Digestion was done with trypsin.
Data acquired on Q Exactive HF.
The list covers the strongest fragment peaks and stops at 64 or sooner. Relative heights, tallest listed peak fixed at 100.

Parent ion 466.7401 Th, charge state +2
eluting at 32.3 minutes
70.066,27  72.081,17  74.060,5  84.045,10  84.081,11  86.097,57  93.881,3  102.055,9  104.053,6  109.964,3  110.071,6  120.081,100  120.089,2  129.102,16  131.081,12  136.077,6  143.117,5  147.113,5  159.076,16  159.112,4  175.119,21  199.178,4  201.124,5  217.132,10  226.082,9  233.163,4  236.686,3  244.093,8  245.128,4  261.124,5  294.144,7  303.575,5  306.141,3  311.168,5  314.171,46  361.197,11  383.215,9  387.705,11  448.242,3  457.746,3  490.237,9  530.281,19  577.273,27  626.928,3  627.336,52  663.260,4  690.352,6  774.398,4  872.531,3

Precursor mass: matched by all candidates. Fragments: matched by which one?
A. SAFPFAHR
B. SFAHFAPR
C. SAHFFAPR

A (SAFPFAHR). Series b and y, matched ions: 9 for A, 4 for B and 4 for C.

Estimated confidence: very strong
Peak labels:
| m/z | ion |
|---|---|
| 175.12 | y1 |
| 383.22 | y3 |
| 530.28 | y4 |
| 627.34 | y5 |
| 314.17 | y5 2+ |
| 774.40 | y6 |
| 387.71 | y6 2+ |
| 159.08 | b2 |
| 306.14 | b3 |
| 131.08 | a2 |
| 217.13 | internal-FP-CO |
| 245.13 | internal-FP |
| 70.07 | Imm-P |
| 110.07 | Imm-H |
| 120.08 | Imm-F |